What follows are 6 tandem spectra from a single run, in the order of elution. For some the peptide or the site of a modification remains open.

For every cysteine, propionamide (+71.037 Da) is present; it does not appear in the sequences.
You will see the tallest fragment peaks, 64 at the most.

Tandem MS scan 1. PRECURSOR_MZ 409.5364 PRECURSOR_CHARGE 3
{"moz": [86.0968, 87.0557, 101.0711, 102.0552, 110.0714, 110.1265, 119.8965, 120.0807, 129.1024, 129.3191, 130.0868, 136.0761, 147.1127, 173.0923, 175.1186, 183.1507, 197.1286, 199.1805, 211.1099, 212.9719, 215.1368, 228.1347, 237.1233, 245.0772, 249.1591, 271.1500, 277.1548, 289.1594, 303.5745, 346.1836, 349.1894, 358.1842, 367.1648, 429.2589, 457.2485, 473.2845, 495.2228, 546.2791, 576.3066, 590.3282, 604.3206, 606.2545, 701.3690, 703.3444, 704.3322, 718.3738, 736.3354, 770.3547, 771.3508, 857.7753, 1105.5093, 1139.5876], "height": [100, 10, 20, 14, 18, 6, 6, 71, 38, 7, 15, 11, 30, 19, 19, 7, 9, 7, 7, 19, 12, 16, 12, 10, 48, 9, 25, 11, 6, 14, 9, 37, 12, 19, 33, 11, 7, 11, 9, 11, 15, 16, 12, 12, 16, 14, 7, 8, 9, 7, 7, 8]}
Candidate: RNSVFQQGM[Dioxidation]K - 90%
Chemical formula: C50H83N17O17S
Fragment matches: Imm-N (87.0557), Imm-Q (101.0711), Imm-F (120.0807), y(1)-H2O (129.1024), y(1)-NH3 (130.0868), y(1) (147.1127), b(2) (271.1500), b(3) (358.1842), y(3) (367.1648), a(4) (429.2589), b(4) (457.2485), y(4) (495.2228), b(5) (604.3206), y(5)-NH3 (606.2545), y(6) (770.3547)

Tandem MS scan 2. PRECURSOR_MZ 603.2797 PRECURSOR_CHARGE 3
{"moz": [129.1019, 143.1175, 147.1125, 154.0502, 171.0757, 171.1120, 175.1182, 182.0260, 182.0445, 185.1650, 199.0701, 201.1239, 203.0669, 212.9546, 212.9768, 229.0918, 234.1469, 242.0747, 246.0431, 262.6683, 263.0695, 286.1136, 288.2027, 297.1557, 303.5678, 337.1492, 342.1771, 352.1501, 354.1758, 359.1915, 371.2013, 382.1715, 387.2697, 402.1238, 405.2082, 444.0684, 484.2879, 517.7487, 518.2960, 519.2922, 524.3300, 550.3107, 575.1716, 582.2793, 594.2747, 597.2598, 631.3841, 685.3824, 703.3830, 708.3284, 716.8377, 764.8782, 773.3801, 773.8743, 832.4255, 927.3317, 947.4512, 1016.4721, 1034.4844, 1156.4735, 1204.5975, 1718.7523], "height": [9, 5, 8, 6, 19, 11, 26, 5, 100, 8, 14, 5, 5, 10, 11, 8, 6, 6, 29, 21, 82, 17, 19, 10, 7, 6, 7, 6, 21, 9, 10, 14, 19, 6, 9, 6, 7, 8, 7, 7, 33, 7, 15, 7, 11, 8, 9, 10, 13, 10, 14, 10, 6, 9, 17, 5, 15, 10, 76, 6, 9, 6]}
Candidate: none found

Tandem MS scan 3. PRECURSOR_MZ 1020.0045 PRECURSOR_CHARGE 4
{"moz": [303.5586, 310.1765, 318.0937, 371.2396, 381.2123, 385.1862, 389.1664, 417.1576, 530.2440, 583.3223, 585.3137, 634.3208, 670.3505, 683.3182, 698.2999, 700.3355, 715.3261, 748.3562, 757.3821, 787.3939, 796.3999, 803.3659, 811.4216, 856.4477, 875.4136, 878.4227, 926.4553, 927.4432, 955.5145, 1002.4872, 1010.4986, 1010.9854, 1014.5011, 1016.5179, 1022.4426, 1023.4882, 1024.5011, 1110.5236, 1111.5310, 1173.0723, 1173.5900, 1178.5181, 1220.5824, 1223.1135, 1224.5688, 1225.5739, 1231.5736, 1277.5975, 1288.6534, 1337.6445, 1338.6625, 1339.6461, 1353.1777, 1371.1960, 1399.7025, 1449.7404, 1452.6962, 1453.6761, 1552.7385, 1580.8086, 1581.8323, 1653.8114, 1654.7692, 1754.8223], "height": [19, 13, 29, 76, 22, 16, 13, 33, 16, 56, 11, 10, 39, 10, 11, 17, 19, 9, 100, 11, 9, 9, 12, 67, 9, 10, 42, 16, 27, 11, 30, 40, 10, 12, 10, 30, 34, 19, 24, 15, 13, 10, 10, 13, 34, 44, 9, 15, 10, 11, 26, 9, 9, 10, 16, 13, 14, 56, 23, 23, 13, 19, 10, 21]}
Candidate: SDDVINASGYRVGPAEVEN[Deamidated]ALAEHPAVAESAVVSSPDPVR at M+1 - 55%; SDDVINASGYRVGPAEVENALAEHPAVAESAVVSSPDPVR at M+2 - 35%
The extra dalton could be deamidation or an isotope peak.
Fragment matches (best match): b(3) (318.0937), y(3) (371.2396), a(4) (389.1664), b(4) (417.1576), b(5) (530.2440), y(5) (583.3223), y(6) (670.3505), b(7)-NH3 (698.2999), b(7) (715.3261), y(7) (757.3821), y(8) (856.4477), y(9) (955.5145), b(10) (1022.4426), b(20) 2+ (1023.4882), y(23) 2+ (1173.5900), y(24) 2+ (1223.1135), b(12) (1277.5975), y(29) 2+ (1449.7404), b(31)-NH3 2+ (1552.7385), y(16) (1580.8086)

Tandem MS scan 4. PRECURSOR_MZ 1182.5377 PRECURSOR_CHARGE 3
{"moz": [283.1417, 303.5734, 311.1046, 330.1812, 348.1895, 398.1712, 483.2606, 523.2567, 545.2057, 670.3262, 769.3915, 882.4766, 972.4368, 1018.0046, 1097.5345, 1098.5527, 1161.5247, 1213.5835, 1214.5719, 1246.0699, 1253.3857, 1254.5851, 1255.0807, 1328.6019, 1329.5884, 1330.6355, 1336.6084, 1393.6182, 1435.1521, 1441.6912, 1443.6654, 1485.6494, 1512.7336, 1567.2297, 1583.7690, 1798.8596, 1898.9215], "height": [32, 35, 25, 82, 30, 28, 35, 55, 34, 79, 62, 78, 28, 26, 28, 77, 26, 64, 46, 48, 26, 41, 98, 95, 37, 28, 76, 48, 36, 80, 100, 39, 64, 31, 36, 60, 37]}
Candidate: ISFYM[Oxidation]TNYGEEGTHVGSAAALDDTDLVFGQYR at M+2 - 80%; ISFYM[Oxidation]TN[Deamidated]YGEEGTHVGSAAALDDTDLVFGQYR at M+1 - 10%
The extra dalton could be deamidation or an isotope peak.
Fragment matches (best match): int(YM[Oxidation]) (311.1046), b(3)-H2O (330.1812), b(3) (348.1895), int(SFY) (398.1712), y(4) (523.2567), int(SFYM[Oxidation]) (545.2057), y(5) (670.3262), y(6) (769.3915), y(7) (882.4766), b(8)-CH4SO (972.4368), y(19) 2+ (1018.0046), y(9) (1098.5527), y(10) (1213.5835), y(24)-NH3 2+ (1246.0699), y(24) 2+ (1254.5851), y(24) 2+ isotope (1255.0807), y(11) (1328.6019), y(27)-NH3 2+ (1435.1521), y(12) (1441.6912), y(27) 2+ (1443.6654), y(13) (1512.7336), y(14) (1583.7690), y(17) (1798.8596)

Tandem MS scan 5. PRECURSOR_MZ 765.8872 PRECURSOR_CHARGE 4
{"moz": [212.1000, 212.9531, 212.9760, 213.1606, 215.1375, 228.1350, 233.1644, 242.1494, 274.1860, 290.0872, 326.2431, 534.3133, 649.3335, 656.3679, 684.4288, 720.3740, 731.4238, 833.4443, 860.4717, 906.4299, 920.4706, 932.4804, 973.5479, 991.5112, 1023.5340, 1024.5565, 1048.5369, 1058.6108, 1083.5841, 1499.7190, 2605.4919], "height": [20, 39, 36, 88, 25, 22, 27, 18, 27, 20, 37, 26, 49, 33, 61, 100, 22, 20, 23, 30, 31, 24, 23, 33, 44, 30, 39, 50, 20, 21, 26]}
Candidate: VLLFGDSITQFSFQQGGWGASLADM[Oxidation]LVR at M+1 - 85%
Chemical formula: C139H211N35O41S
Fragment matches: b(2) (213.1606), int(IT) (215.1375), y(2) (274.1860), b(3) (326.2431), y(4) (534.3133), y(5) (649.3335), y(6)-CH4SO (656.3679), y(6) (720.3740), y(7) (833.4443), y(8) (920.4706), y(9) (991.5112), y(10) (1048.5369)

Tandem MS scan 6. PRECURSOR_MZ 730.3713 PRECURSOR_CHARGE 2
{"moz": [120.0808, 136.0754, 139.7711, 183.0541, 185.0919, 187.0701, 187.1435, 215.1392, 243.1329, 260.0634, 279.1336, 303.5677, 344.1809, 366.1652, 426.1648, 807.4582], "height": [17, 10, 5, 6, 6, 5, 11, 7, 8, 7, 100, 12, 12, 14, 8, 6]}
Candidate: TLELFYDVLSPY - 80%
Fragment matches: Imm-F (120.0808), Imm-Y (136.0754), int(SP) (185.0919), a(2) (187.1435), b(2) (215.1392), int(LE) (243.1329), y(2) (279.1336), b(3) (344.1809), y(3) (366.1652), int(FYD) (426.1648)

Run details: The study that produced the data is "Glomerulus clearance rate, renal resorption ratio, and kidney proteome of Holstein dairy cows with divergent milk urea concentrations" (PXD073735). The sample analysed here came from Bos taurus. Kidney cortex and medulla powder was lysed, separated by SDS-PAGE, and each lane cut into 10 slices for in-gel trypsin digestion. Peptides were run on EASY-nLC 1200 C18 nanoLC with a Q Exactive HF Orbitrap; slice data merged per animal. The sample: strain: German Holstein; material: kidney cortex and medulla; medium: total mixed ration, 15% crude protein. Proteolysis was carried out with trypsin. Mass spectrometer: Q Exactive HF.